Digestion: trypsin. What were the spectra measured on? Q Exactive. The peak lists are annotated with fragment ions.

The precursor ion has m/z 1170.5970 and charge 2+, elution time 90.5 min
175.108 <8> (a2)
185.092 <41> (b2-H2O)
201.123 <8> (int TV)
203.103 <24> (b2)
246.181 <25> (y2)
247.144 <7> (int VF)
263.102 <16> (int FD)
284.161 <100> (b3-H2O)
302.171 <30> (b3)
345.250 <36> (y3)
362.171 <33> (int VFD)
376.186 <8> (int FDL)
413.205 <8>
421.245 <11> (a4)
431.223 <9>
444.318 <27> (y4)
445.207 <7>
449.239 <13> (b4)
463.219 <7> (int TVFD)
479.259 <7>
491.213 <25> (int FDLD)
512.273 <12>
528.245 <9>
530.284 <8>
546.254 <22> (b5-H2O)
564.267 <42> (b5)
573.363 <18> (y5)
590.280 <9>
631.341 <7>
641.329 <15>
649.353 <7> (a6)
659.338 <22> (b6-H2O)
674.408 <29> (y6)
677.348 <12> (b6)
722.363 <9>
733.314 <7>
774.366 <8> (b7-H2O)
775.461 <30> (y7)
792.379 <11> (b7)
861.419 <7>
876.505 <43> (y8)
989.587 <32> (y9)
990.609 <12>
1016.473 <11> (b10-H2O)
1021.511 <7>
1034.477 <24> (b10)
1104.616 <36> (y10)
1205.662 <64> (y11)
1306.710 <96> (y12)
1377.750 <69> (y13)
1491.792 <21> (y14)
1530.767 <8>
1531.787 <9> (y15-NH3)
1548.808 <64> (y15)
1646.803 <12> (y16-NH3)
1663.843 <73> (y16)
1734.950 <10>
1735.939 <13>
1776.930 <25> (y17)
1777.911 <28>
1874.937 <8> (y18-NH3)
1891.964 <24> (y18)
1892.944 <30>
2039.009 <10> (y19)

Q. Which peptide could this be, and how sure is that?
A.
1) TTVFDLDGNATTDLTTTEVVVK | 0.99

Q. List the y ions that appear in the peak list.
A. y2, y3, y4, y5, y6, y7, y8, y9, y10, y11, y12, y13, y14, y15, y16, y17, y18 and y19.

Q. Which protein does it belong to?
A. DUF4214 domain-containing protein (EHO51_00090, A0A3G8M069, Methylocystis rosea), residues 789 to 810.